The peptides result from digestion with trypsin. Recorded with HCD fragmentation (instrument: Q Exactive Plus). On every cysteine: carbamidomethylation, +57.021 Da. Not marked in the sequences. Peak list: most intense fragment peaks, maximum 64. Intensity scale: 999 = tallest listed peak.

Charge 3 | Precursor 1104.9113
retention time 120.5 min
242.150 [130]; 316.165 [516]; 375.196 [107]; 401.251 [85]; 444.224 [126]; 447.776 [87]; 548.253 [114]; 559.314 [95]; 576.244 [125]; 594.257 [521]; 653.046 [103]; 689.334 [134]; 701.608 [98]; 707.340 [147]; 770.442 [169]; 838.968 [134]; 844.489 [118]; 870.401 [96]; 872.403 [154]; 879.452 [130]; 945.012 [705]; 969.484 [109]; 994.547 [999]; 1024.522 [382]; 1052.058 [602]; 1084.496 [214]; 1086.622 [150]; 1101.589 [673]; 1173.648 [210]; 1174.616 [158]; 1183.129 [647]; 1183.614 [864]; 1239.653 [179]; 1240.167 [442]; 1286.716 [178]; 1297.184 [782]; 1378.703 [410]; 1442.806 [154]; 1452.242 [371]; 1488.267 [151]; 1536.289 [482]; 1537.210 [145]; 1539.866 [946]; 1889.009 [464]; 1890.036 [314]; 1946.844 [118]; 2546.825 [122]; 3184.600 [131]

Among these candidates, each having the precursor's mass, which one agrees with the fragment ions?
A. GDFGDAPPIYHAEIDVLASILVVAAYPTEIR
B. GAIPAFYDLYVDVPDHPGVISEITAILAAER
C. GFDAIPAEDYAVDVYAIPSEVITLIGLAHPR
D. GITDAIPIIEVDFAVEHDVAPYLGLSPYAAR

GAIPAFYDLYVDVPDHPGVISEITAILAAER, candidate B. Matched b and y ions stand at 1 for A, 23 for B, 0 for C and 1 for D.

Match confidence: 0.99
Identified fragments:
b3: 242.150
internal PAF: 316.165
y3: 375.196
y5: 559.314
internal PAFYD: 594.257
internal PAFYDL: 707.340
y15 2+: 770.442
y16 2+: 838.968
y8: 844.489
y18 2+: 945.012
y19 2+: 994.547
y28 3+: 1024.522
y20 2+: 1052.058
y10: 1086.622
y21 2+: 1101.589
y11: 1173.648
y22-NH3 2+: 1174.616
y22 2+: 1183.129
y23 2+: 1239.653
y12: 1286.716
y24 2+: 1297.184
y25 2+: 1378.703
y14: 1442.806
y26 2+: 1452.242
y28 2+: 1536.289
y15: 1539.866
y18: 1889.009
y29: 3184.600